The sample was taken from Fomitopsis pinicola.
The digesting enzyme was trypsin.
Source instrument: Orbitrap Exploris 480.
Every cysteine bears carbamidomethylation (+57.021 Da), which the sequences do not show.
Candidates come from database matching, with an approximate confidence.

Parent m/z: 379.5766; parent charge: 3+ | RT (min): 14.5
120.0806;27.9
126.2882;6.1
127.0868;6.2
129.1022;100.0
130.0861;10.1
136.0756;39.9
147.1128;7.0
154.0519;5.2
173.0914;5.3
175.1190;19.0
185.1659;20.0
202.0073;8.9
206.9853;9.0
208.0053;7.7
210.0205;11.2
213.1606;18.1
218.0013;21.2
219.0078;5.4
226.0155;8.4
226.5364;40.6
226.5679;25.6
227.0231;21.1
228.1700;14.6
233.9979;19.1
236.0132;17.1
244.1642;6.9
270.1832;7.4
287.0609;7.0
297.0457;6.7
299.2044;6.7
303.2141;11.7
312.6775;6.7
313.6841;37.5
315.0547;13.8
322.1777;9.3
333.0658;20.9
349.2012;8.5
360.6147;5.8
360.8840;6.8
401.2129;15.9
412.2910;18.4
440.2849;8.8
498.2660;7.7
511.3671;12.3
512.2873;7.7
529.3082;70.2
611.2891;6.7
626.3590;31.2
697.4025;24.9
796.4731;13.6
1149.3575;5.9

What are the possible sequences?
  VKIVAPPERK - almost certain, 99%

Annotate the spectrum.
129.1022 y1-H2O; 130.0861 y1-NH3; 147.1128 y1; 228.1700 b2; 303.2141 y2; 313.6841 y5^2; 349.2012 y6^2; 412.2910 internal KIVA; 511.3671 b5; 512.2873 y4-NH3; 529.3082 y4; 626.3590 y5; 697.4025 y6; 796.4731 y7

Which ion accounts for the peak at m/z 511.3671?
The ion b5 gives the peak at m/z 511.3671; it corresponds to the first 5 residues (VKIVA), charge 1+.

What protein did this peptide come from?
Actin 1 (DAEQUDRAFT_733519, A0A165KXH3, Daedalea quercina), residues 327 to 336 (other genes whose proteins hold it: 1).

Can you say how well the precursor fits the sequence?
The error is +0.2 ppm relative to the theoretical m/z of 379.5765.